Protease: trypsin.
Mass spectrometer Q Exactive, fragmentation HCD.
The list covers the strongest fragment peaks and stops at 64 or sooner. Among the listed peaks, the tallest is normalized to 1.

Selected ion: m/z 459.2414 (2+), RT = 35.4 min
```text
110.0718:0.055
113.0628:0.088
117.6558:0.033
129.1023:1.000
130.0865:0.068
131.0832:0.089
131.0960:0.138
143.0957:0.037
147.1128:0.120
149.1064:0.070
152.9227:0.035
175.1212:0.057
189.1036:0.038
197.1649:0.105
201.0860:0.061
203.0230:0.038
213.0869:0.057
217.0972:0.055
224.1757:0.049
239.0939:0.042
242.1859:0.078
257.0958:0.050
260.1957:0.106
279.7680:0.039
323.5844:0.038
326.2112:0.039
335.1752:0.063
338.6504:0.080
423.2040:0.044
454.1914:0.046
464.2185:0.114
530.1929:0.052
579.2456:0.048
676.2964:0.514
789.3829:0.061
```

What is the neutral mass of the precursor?
Take the m/z, subtract 1.00728, multiply what remains by 2, and you get 916.468 Da.

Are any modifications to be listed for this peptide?
None.

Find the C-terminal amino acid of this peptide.
Lysine, written K.

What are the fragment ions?
m/z 129.1023: y1-H2O
m/z 130.0865: y1-NH3
m/z 147.1128: y1
m/z 224.1757: b2-H2O
m/z 242.1859: b2
m/z 335.1752: y3
m/z 338.6504: y6²⁺
m/z 464.2185: y4
m/z 530.1929: PDEGM internal
m/z 579.2456: y5
m/z 676.2964: y6
m/z 789.3829: y7

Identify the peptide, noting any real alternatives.
1. KIPDEGMK, 0.99

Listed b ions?
b2.

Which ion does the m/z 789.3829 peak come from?
The signal at m/z 789.3829 is annotated y7: the last 7 residues (IPDEGMK), charge 1+.

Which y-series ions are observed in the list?
y1, y3, y4, y5, y6 and y7.

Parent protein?
Uncharacterized protein (LOC112292110, A9SNX1), residues 301 to 308.